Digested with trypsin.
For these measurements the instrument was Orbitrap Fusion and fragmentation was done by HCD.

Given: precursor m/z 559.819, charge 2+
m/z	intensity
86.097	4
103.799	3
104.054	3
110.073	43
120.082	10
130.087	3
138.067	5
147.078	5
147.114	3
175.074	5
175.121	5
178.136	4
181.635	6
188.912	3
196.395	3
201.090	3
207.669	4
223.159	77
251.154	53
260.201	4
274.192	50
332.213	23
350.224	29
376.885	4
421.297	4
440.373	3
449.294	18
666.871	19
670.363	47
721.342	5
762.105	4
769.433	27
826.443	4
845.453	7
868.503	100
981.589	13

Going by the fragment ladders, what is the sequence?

Precursor m/z = 559.819, charge = 2+, neutral mass = 1117.623 Da.

y ions read from the C-terminal end; the starting point is water plus a proton (19.018):
y1 175.121: +156.103 = R
y2 274.192: +99.071 = V
y 670.363: +396.171 = a gap of unknown composition
y 769.433: +99.070 = V
y 868.503: +99.070 = V
y 981.589: +113.086 = L/I
Taking the last y ion from MH+ leaves 137.04 = H

The b-ion series, read from the N-terminus, with a start of 1.007 (one proton):
b2 251.154: +250.147 = perhaps H + L/I (order unknown)
b3 350.224: +99.070 = V
b4 449.294: +99.070 = V

Result: HLVV[396.171]VR, incomplete where a mass is shown. I and L are not distinguished.

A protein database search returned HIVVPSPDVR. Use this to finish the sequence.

PSPD accounts for the 396.171 gap (calc. 396.164).
Peptide mass: 1117.624 Da (calculated).

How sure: 99%
Fragment assignments: 175.121 [y1], 274.192 [y2], 670.363 [y6], 769.433 [y7], 868.503 [y8], 981.589 [y9], 251.154 [b2], 350.224 [b3], 449.294 [b4], 332.213 [b3-H2O], 223.159 [a2], 421.297 [a4], 86.097 [imm L/I], 110.073 [imm H]